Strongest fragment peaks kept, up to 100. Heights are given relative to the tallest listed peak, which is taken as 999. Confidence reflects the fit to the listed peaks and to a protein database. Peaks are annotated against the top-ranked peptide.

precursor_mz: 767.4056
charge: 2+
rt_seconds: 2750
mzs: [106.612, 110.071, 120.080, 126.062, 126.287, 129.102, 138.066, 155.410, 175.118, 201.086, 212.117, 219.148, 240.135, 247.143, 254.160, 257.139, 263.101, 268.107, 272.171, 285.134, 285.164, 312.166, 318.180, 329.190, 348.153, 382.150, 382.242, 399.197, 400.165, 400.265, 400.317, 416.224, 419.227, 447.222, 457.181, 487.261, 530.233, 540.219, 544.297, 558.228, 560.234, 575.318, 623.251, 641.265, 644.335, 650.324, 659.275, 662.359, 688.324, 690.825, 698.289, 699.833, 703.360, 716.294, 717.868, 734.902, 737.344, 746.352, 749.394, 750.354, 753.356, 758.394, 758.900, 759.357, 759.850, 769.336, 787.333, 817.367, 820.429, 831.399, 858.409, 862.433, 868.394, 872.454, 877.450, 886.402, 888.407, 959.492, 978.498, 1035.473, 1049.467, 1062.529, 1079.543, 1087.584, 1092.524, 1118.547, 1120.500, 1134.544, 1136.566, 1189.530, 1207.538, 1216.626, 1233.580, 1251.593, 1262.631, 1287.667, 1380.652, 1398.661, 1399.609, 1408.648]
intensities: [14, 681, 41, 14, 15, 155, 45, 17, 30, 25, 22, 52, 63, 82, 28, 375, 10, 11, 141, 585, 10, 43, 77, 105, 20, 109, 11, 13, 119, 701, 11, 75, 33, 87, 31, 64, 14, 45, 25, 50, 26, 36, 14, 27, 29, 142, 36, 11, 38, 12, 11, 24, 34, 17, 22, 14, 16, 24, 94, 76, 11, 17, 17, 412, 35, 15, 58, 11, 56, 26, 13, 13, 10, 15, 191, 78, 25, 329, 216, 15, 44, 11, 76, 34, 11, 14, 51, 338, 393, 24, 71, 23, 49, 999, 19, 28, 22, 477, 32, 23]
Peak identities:
ion	m/z
y3 +PRK	400.27
y5 +FD	662.36
y7 +AE	862.43
y8 +P	959.49
y9 +K	1087.58
y9++	544.30
y10 +E	1216.63
y11 +A	1287.67
y11++	644.34
y12++ +F	717.87
b2 +VF	247.14
b3 +A	318.18
b4 +E	447.22
b5 +K	575.32
b8 +PAE	872.45
b10 +FD	1134.54
y1-H2O	129.10
a2	219.15
a4	419.23
precursor-H2O++	758.39
int(FAE)	348.15
int(PAEFD)	560.23
Imm-F	120.08
precursor-H2O++ isotope	758.90
Candidate sequences:
1) VFAEKPAEFDPRK (almost certain, 99%)
Modifications: none; Theoretical neutral mass: 1532.7987 Da; Cleavages seen: 8 of 12
Likely interfering peptide: HFDGTTGAVYASPGR, charge 2, m/z 768.36; its peaks: y1 175.12, b2 285.13, y3 329.19, y4 416.22, b4 457.18, y5 487.26, b5 558.23, y6 650.32, b6 659.28, b7 716.29, y7 749.39, b8 787.33, y8 820.43, y9 877.45, b9 886.40, y10 978.50, b10 1049.47, y11 1079.54, b11 1120.50, y12 1136.57, b12 1207.54, y13 1251.59, y14 1398.66

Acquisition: The digestion used trypsin. Spectra were acquired by HCD fragmentation; the instrument was Orbitrap Exploris 480.